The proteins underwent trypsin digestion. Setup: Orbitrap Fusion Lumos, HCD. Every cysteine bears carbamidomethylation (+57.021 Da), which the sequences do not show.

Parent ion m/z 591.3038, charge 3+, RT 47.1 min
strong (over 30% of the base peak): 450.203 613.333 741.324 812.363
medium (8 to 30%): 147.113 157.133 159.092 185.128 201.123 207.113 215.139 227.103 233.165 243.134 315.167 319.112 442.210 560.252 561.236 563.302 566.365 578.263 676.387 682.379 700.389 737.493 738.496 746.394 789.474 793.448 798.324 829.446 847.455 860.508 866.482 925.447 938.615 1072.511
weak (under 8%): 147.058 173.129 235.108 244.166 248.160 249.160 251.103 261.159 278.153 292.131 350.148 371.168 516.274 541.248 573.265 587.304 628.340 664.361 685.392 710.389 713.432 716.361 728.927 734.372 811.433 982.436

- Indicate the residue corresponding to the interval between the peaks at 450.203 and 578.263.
  Observed 128.060, residue mass 128.059, matched to glutamine (Q).

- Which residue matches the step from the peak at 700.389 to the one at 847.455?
  Peak-to-peak difference 147.066; matches phenylalanine (F), residue mass 147.068.

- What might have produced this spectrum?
  LALTTAEFLAYQCE(+14.02)K [probable]

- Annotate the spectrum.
  m/z 147.113: y1
m/z 157.133: a2
m/z 185.128: b2
m/z 207.113: int. AY-28
m/z 215.139: int. LT
m/z 233.165: int. FL-28
m/z 235.108: int. AY
m/z 261.159: int. FL
m/z 292.131: int. YQ
m/z 371.168: y5^2
m/z 450.203: y3
m/z 560.252: y4-18
m/z 561.236: y4-17
m/z 578.263: y4
m/z 682.379: b7-18
m/z 700.389: b7
m/z 741.324: y5
m/z 812.363: y6
m/z 829.446: b8-18
m/z 847.455: b8
m/z 925.447: y7
m/z 1072.511: y8

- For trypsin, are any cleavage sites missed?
  No, none.

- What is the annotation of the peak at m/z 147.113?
  Peak m/z 147.113 -> y1: the last residue (K), charge 1+.